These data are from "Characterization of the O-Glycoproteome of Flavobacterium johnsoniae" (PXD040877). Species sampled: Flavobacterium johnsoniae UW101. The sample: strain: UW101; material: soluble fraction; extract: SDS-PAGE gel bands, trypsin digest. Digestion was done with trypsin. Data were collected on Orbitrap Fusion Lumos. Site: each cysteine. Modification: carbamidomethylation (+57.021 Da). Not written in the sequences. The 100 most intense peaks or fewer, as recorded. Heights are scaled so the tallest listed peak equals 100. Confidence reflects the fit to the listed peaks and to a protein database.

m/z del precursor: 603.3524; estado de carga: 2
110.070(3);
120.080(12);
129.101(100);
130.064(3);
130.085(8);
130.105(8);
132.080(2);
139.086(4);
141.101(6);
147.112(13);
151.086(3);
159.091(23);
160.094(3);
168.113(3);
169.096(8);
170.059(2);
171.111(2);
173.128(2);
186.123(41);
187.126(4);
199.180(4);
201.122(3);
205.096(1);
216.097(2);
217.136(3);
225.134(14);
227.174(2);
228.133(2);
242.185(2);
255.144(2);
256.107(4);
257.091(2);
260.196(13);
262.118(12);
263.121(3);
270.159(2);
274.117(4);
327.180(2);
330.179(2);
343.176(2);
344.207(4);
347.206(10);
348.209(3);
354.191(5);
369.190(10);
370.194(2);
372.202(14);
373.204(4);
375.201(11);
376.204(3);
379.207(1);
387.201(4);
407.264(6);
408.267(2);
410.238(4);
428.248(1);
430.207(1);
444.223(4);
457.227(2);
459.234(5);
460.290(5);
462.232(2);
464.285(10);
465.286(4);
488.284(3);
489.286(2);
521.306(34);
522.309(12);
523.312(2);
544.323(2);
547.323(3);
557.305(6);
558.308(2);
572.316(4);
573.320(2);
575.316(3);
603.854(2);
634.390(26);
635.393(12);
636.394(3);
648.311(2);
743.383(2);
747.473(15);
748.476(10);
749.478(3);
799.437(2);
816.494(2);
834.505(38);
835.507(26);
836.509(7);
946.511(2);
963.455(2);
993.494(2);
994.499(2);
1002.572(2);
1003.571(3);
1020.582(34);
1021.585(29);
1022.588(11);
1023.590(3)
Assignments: {"129.101": "y1-H2O", "186.123": "b2", "834.505": "y8", "521.306": "y5", "1020.582": "y9", "1021.585": "y9+i", "835.507": "y8+i", "634.390": "y6", "159.091": "W immonium", "747.473": "y7", "372.202": "b3", "147.112": "y1", "260.196": "y2", "120.080": "F immonium", "635.393": "y6+i", "262.118": "GGF internal", "522.309": "y5+i", "1022.588": "y9+2i", "375.201": "IGGF internal", "748.476": "y7+i", "369.190": "WSL-H2O internal", "464.285": "y4", "169.096": "b2-NH3", "130.085": "y1-NH3", "130.105": "y1-H2O+i", "836.509": "y8+2i", "407.264": "y3", "459.234": "b4", "354.191": "b3-H2O", "274.117": "WS internal", "256.107": "WS-H2O internal", "373.204": "b3+i", "187.126": "b2+i", "199.180": "LI-CO internal", "387.201": "WSL internal", "572.316": "b5", "344.207": "a3", "465.286": "y4+i", "168.113": "b2-H2O", "160.094": "W immonium+i", "636.394": "y6+2i", "749.478": "y7+2i", "376.204": "IGGF internal+i", "201.122": "SL internal", "263.121": "GGF internal+i", "1023.590": "y9+3i", "816.494": "y8-H2O", "408.267": "y3+i", "523.312": "y5+2i", "544.323": "a5", "370.194": "WSL-H2O internal+i", "1002.572": "y9-H2O", "242.185": "y2-H2O", "227.174": "LI internal", "946.511": "b9", "228.133": "IGG internal", "173.128": "SL-CO internal", "573.320": "b5+i", "171.111": "IG internal", "799.437": "b8", "205.096": "GF internal"}
Top candidate: GKWSLIGGFLK
Confidence: very high, 99%
Modifications: none | Chemical formula: C59H92N14O13 | Calculated mass: 1204.6968 Da | Share of listed intensity explained: 84% | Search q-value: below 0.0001 | Protein match: NUDIX hydrolase (Fjoh_1117, A5FKX3) | Residues: 41-51 | Measured neutral mass: 1204.690 Da